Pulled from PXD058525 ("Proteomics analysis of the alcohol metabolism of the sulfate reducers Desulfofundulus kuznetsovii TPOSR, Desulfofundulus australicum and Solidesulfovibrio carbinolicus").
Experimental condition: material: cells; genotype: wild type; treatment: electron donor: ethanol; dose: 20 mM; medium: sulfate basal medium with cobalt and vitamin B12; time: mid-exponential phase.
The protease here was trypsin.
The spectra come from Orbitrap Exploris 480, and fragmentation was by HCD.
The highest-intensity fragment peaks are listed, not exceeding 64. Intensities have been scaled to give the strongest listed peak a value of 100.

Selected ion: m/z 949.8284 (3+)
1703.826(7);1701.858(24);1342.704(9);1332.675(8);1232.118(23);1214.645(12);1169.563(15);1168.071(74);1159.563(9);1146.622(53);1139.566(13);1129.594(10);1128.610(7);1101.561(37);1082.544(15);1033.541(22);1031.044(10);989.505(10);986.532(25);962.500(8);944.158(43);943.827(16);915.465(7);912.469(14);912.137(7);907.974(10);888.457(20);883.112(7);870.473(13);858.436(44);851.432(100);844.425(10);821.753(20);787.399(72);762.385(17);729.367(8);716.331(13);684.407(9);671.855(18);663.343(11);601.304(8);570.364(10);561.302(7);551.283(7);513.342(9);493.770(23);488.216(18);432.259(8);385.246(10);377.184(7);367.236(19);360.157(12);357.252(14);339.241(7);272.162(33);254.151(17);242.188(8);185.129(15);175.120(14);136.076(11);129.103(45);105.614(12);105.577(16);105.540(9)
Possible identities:
  AMVSRLSATIRGM(+15.99)DLAAATGPAM(+15.99)PLDAK (prob. 0.40)
  AM(+15.99)VSRLSATIRGMDLAAATGPAM(+15.99)PLDAK (prob. 0.20)
Observed mass: 2846.463 Da
Peak labels (first sequence): 272.16 [y5++]; 858.44 [y8 +PAM(+15.99)]; 915.47 [y9 +G]; 1342.70 [y14]; 671.86 [y14++]; 729.37 [y15++ +D]; 129.10 [y1-H2O]; 663.34 [y14-NH3++]; 907.97 [b18-NH3++]; 943.83 [precursor-H2O+++]; 944.16 [precursor-NH3+++]